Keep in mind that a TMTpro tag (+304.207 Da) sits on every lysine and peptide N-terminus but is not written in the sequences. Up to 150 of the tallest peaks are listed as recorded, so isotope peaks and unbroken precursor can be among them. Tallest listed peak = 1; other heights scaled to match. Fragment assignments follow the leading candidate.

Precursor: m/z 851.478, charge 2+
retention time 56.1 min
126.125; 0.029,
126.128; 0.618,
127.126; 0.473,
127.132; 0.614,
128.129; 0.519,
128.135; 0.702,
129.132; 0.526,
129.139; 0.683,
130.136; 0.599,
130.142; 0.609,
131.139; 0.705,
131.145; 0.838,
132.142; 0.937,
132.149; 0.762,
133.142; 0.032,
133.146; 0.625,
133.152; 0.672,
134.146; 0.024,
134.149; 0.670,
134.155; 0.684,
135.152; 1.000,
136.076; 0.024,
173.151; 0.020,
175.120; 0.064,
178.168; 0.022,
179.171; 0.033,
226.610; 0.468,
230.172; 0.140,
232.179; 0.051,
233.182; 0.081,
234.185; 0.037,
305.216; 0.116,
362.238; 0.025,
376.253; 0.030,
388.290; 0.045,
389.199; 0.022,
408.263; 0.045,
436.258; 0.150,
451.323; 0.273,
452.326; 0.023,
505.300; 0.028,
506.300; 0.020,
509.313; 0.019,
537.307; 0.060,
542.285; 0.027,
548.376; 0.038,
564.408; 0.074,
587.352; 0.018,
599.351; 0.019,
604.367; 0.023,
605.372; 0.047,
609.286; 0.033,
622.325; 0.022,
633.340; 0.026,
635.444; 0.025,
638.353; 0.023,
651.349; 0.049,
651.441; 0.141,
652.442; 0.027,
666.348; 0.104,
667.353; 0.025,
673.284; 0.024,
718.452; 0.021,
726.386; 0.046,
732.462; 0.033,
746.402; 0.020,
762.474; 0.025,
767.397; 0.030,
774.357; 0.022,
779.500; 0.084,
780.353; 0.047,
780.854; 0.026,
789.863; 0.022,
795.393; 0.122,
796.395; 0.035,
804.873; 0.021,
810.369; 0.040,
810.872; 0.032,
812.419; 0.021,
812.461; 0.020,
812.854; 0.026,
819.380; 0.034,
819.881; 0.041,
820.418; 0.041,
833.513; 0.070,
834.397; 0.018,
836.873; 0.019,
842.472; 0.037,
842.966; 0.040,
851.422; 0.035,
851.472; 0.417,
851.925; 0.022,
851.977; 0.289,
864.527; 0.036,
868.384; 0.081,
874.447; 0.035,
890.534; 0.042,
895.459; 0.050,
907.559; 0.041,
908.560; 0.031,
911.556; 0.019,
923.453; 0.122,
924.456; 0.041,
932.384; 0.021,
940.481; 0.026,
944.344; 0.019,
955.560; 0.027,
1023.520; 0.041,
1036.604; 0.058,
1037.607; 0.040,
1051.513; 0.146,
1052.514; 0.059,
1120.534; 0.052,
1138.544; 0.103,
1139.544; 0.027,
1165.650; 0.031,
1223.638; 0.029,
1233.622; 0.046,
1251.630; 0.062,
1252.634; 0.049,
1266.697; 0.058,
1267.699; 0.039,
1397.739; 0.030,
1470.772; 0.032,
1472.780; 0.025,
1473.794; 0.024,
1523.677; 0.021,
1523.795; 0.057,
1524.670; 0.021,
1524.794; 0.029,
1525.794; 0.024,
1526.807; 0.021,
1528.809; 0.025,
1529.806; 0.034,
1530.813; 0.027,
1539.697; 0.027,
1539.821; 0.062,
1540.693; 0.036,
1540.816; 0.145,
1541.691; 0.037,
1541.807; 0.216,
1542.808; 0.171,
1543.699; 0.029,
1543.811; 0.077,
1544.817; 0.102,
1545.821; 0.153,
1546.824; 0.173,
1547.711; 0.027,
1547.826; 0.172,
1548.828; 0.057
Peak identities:
reporter	126.13
reporter	126.13
reporter	127.13
reporter	127.13
reporter	128.13
reporter	128.14
reporter	129.13
reporter	129.14
reporter	130.14
reporter	130.14
reporter	131.14
reporter	131.15
reporter	132.14
reporter	132.15
reporter	133.14
reporter	133.15
reporter	133.15
reporter	134.15
reporter	134.15
reporter	134.16
reporter	135.15
whole tag	305.22
a(1)	408.26
b(1)	436.26
y(1)	451.32
y(1)+i	452.33
a(2)	509.31
b(2)	537.31
y(2)	564.41
a(3)	638.35
y(3)	651.44
y(3)+i	652.44
b(3)	666.35
b(3)+i	667.35
y(4)-NH3	762.47
a(4)	767.40
y(4)	779.50
b(4)	795.39
b(4)+i	796.40
parent-H2O²⁺	842.47
parent-H2O²⁺+i	842.97
parent²⁺	851.47
parent²⁺+i	851.98
y(5)-NH3	890.53
a(5)	895.46
y(5)	907.56
y(5)+i	908.56
b(5)	923.45
b(5)+i	924.46
a(6)	1023.52
y(6)	1036.60
y(6)+i	1037.61
b(6)	1051.51
b(6)+i	1052.51
b(7)-H2O	1120.53
b(7)	1138.54
b(7)+i	1139.54
y(7)	1165.65
a(8)	1223.64
b(8)-H2O	1233.62
b(8)	1251.63
b(8)+i	1252.63
y(8)	1266.70
y(8)+i	1267.70
Interpretation: MTEEQQSLK
How sure: 99%
Mods: only the fixed ones; Chemical formula: C60[13C]14H126N14[15N]4O24S; Matched intensity: 79%; Bonds covered: 8 of 8; Protein match: Intraflagellar transport protein 74 homolog (Ift74, Q8BKE9); Residues: 463-471; Measured neutral mass: 1700.941 Da

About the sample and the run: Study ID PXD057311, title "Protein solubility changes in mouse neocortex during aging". In terms of species, the sample is from Mus musculus. Conditions of this sample: run type: fraction series; material: neocortex; fraction: basic pH fraction 64. Digested with trypsin. Instrument = Orbitrap Exploris 480; fragmentation = HCD.